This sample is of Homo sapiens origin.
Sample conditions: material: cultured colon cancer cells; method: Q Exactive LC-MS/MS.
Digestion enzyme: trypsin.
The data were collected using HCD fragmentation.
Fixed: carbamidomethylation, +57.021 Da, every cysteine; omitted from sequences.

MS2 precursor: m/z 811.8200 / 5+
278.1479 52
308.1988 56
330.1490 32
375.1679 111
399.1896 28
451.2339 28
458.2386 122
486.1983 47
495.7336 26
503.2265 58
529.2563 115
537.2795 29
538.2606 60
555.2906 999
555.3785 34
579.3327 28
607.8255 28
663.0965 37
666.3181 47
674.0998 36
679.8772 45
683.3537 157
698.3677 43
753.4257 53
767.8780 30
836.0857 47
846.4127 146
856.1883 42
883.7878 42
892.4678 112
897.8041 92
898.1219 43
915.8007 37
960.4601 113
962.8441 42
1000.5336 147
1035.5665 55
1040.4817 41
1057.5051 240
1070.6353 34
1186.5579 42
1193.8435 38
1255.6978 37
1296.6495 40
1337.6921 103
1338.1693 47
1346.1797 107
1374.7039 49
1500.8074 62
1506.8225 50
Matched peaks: 458.2386 [y4] | 555.2906 [y5 +P] | 278.1479 [y5(2+)] | 683.3537 [y6 +Q] | 846.4127 [y7 +Y] | 960.4601 [y8 +N] | 1057.5051 [y9 +P] | 529.2563 [y9(2+)] | 451.2339 [b4] | 679.8772 [b12(2+)] | 753.4257 [b13(2+) +F] | 1346.1797 [b23(2+)] | 897.8041 [b23(3+)] | 537.2795 [y5-18] | 538.2606 [y5-17] | 666.3181 [y6-17] | 1040.4817 [y9-17] | 1337.6921 [b23-17(2+)] | 308.1988 [internal PPI] | 375.1679 [internal PNY] | 503.2265 [internal PNYQ]
Candidate: LHAEAIKRDPNLFPFEKEGPHYTPPIPNYQPPEGR
Confidence: 0.90
Next best: nothing close
Modifications: none
Chemical formula: C187H276N50O52
Mass error: +3.6 ppm
Explained intensity: 67%
Backbone bonds with an ion: 10 of 34
Protein: Large ribosomal subunit protein mL40 (MRPL40, Q9NQ50)
Location: 157-191
Precursor neutral mass: 4054.064 Da
Stretches of unproven order: L1-E4, A5-L12, P14-T23, P24-I26, P32-R35